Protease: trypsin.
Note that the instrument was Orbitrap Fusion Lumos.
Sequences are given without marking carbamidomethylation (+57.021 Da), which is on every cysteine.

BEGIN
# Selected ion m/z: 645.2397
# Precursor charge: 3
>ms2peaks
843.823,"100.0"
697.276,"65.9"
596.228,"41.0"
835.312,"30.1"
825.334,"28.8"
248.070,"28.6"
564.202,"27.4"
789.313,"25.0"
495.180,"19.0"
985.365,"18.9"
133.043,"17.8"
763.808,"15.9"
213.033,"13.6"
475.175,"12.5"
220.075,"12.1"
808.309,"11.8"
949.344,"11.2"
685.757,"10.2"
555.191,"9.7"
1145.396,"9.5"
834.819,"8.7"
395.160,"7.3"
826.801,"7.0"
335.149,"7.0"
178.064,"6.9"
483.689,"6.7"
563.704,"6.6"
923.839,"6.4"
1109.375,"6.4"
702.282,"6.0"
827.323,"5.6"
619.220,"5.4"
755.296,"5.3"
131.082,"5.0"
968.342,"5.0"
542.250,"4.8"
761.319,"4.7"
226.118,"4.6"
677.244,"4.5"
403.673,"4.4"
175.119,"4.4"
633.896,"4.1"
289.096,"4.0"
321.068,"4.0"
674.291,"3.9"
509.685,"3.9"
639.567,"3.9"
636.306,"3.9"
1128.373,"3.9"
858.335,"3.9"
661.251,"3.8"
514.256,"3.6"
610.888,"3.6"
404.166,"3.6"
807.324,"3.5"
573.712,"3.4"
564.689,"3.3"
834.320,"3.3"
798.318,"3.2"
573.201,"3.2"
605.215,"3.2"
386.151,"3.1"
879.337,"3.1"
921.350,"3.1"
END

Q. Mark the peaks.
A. 175.12 -> y1 | 335.15 -> y2 | 495.18 -> y3 | 596.23 -> y4 | 697.28 -> y5 | 825.33 -> y6 | 985.37 -> y7 | 1145.40 -> y8 | 573.20 -> y8 2+ | 685.76 -> y10 2+ | 763.81 -> y11 2+ | 843.82 -> y12 2+ | 923.84 -> y13 2+ | 248.07 -> b2 | 564.20 -> b4 | 661.25 -> b5 | 789.31 -> b6 | 395.16 -> b6 2+ | 949.34 -> b7 | 475.18 -> b7 2+ | 1109.38 -> b8 | 555.19 -> b8 2+ | 619.22 -> b9 2+ | 807.32 -> y6-H2O | 808.31 -> y6-NH3 | 404.17 -> y6-H2O 2+ | 968.34 -> y7-NH3 | 1128.37 -> y8-NH3 | 564.69 -> y8-NH3 2+ | 677.24 -> y10-NH3 2+ | 755.30 -> y11-NH3 2+ | 834.82 -> y12-H2O 2+ | 835.31 -> y12-NH3 2+ | 386.15 -> b6-H2O 2+ | 220.08 -> a2 | 761.32 -> a6 | 921.35 -> a7 | 639.57 -> parent-NH3 3+ | 226.12 -> int(PQ) | 289.10 -> int(QC) | 321.07 -> int(CC) | 542.25 -> int(CRPQ) | 133.04 -> imm(C(cam))

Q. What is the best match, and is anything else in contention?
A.
#1 SCCRPQCCQTTCCR (confidence 0.99)